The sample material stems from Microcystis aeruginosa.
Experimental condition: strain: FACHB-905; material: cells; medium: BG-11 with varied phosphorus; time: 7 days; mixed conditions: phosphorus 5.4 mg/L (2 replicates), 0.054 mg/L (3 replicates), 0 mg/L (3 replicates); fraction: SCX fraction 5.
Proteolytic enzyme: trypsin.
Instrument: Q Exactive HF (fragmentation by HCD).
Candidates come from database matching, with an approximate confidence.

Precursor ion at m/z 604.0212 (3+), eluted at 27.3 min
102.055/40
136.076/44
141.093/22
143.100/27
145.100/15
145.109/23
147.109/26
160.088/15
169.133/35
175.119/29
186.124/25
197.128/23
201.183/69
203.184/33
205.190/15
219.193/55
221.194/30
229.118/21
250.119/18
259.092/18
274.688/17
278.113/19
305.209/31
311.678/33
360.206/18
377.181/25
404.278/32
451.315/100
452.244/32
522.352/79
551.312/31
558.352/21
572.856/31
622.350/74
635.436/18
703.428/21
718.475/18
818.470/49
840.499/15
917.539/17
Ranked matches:
- [+304.2054]-M[+15.9949]VAPVVEEIAK[+304.2054] [99%]
Calculated mass: 1809.0531 Da
Precursor mass error: -6.3 ppm
Explained intensity: 39%
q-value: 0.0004
Observed mass: 1809.042 Da
Order not fixed by the main ion series: P4-V5
What each peak is:
m/z 102.055: immonium E
m/z 305.209: tag ion
m/z 451.315: y1
m/z 452.244: b1
m/z 522.352: y2
m/z 551.312: b2
m/z 558.352: b3-64
m/z 622.350: b3
m/z 635.436: y3
m/z 818.470: b5
m/z 917.539: b6